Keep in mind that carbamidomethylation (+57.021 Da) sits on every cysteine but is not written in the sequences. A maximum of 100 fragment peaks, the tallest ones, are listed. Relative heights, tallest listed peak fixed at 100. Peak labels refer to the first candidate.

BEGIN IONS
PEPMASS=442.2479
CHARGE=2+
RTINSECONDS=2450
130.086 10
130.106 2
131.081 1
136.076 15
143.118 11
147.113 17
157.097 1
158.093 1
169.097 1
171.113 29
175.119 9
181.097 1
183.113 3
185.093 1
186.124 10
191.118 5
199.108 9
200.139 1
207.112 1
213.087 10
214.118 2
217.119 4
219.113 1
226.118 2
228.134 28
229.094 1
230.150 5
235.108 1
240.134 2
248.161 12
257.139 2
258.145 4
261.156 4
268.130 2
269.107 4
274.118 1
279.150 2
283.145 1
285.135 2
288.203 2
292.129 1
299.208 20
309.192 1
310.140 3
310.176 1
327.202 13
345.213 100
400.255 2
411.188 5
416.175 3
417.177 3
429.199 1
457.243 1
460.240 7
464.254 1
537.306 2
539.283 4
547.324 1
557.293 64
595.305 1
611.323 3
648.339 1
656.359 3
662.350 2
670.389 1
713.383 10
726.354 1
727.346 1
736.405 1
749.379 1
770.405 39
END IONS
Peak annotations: 147.113 [y1 +K] | 248.161 [y2 +T] | 345.213 [y3 +P] | 460.240 [y4 +D] | 557.293 [y5 +P] | 279.150 [y5²⁺] | 656.359 [y6 +V] | 713.383 [y7 +G] | 770.405 [y8 +G] | 171.113 [b2 +LG] | 228.134 [b3 +G] | 327.202 [b4 +V] | 539.283 [b6 +PD] | 130.086 [y1-NH3] | 230.150 [y2-H2O] | 309.192 [b4-H2O] | 143.118 [a2] | 200.139 [a3] | 299.208 [a4] | 157.097 [int GV] | 181.097 [int PT-H2O] | 185.093 [int PD-CO] | 199.108 [int PT] | 213.087 [int PD] | 214.118 [int GGV] | 310.140 [int PDP] | 411.188 [int PDPT]
Proposed sequence: LGGVPDPTK, probability 0.99
Calculated mass: 882.4811 Da; Error: +0.2 ppm; Backbone bonds with an ion: 8 of 8; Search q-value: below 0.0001; Precursor neutral mass: 882.481 Da; Order not shown by the fragments: none

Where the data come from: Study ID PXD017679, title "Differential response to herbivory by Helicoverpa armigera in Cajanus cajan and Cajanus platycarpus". This sample is of Cajanus cajan origin. Protease for the digest: trypsin. Which instrument? Q Exactive HF.